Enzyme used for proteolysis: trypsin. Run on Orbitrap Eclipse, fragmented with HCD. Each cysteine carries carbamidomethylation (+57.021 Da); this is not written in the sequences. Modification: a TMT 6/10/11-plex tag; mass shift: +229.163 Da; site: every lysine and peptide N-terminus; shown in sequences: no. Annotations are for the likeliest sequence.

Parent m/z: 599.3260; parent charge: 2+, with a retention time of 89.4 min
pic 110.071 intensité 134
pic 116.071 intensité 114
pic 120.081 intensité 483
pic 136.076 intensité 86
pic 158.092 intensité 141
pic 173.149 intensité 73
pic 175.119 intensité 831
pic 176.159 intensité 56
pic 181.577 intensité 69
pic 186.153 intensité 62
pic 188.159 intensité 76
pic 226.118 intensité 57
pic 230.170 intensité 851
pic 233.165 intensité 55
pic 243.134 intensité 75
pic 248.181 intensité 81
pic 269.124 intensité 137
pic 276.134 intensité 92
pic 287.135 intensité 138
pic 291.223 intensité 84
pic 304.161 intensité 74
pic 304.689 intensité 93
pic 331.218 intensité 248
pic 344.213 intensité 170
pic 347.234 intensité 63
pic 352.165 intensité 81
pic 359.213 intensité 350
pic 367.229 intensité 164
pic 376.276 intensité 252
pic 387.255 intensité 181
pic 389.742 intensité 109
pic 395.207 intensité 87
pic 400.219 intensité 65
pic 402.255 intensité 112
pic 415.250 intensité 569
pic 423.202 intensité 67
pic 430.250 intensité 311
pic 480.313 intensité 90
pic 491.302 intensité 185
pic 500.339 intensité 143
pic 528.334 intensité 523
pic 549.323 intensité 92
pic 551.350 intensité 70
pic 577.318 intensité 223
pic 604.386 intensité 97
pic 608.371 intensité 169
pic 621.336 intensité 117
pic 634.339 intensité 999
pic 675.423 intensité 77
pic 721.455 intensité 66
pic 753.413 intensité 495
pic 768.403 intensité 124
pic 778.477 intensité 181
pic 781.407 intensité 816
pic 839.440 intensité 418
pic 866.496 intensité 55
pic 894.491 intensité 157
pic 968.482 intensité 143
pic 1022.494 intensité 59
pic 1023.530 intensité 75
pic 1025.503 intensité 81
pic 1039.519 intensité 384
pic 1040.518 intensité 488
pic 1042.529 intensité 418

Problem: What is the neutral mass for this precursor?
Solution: Computed: 1196.637 Da. Method: (m/z − 1.00728) × 2.

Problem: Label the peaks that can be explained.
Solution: F immonium at 120.081, y1-NH3+ at 158.092, y1+ at 175.119, cleaved tag at 230.170, internal IE at 243.134, internal AFG at 276.134, y2-NH3+ at 287.135, y2+ at 304.161, a1+ at 331.218, internal FGF at 352.165, b1+ at 359.213, y3-NH3+ at 400.219, a2+ at 402.255, internal AFGF at 423.202, b2+ at 430.250, a3+ at 549.323, b3+ at 577.318, y5+ at 621.336, b4+ at 634.339, a5+ at 753.413, y6+ at 768.403, b5+ at 781.407, y7+ at 839.440, a6+ at 866.496, b6+ at 894.491, b7+ at 1023.530

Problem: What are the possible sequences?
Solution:
- EAFGFIER: 99%
Further peaks fit a co-eluting peptide: HLAGLGLTEAIDK, charge 3, m/z 599.36; its peaks: y1+ at 376.276, b2+ at 480.313, y2+ at 491.302, b3+ at 551.350, y3+ at 604.386, b4+ at 608.371, y4+ at 675.423, b5+ at 721.455, b6+ at 778.477